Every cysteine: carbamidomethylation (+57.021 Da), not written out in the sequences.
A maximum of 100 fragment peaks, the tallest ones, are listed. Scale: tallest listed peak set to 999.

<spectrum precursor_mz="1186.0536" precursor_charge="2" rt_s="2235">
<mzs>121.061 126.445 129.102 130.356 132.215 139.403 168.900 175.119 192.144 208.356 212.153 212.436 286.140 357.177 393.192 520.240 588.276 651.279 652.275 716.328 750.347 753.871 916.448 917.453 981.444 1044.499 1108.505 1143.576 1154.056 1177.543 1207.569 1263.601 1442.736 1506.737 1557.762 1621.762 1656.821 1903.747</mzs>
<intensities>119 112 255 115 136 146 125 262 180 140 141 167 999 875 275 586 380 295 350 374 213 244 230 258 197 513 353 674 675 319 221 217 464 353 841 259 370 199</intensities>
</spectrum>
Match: DGLAYMVDGNKVQSLQGSDM(ox)AR - confident
Modifications: oxidation on M20
Chemical formula: C97H159N29O36S2
Precursor mass error: -0.7 ppm
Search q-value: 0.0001
Observed mass: 2370.093 Da
Stretches of unproven order: D1-L3, G9-K11, Q13-Q16, G17-D19, M20-A21
Ion assignments:
mz,ion
175.119,y1
286.140,b3
357.177,b4
393.192,y3
520.240,b5
588.276,y6-CH4SO
651.279,b6
652.275,y6
716.328,y7-CH4SO
750.347,b7
753.871,y14++
916.448,y9-CH4SO
917.453,y9-CH4SO isotope
981.444,b19-NH3++
1108.505,y10
1143.576,y11-CH4SO
1154.056,p-CH4SO++
1177.543,p-NH3++
1207.569,y11
1263.601,b12
1442.736,y14-CH4SO
1506.737,y14
1557.762,y15-CH4SO
1621.762,y15
1656.821,y16-CH4SO

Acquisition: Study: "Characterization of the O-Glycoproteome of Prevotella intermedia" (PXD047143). The sample comes from Prevotella intermedia ATCC 25611 = DSM 20706. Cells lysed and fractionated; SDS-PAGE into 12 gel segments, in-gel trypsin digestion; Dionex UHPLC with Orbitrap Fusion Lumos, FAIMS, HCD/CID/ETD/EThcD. Experimental condition: strain: ATCC 25611. Digestion protease: trypsin. Measurements were performed with Orbitrap Fusion Lumos as the instrument.